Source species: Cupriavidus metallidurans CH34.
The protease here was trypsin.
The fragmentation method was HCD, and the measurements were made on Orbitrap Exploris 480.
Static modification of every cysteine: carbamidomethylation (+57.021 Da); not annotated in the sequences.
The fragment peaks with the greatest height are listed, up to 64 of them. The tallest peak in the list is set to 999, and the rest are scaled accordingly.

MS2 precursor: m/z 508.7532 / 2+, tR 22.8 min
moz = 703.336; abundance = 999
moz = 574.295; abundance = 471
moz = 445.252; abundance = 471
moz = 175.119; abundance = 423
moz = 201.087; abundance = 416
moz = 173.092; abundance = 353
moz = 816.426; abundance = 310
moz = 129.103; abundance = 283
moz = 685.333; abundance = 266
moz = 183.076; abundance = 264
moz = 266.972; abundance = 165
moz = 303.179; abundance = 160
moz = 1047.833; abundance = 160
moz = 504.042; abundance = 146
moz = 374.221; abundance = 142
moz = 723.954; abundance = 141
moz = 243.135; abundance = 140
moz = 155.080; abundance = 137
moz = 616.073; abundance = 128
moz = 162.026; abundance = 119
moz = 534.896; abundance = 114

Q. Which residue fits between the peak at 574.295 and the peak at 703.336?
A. Peak-to-peak difference 129.041; matches glutamate (E), residue mass 129.043.

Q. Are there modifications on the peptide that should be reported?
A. No modification to report.

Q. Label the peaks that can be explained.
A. 175.119 is y1+, 303.179 is y2+, 374.221 is y3+, 445.252 is y4+, 574.295 is y5+, 703.336 is y6+, 816.426 is y7+, 201.087 is b2+, 685.333 is y6-H2O+, 183.076 is b2-H2O+, 173.092 is a2+, 243.135 is int(IE)

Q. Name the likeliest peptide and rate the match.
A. EAIEEAAQR (0.99)

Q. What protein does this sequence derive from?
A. Pirin family protein (Rmet_0273, Q1LRR7), residues 260 to 268.

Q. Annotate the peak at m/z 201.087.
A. That peak, m/z 201.087, is b2+: the first 2 residues (EA), charge 1+.

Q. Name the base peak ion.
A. m/z: 703.336 | Ion: y6+ | Description: the last 6 residues (EEAAQR), charge 1+

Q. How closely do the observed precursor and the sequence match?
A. Error -1.6 ppm vs. calculated m/z 508.7540.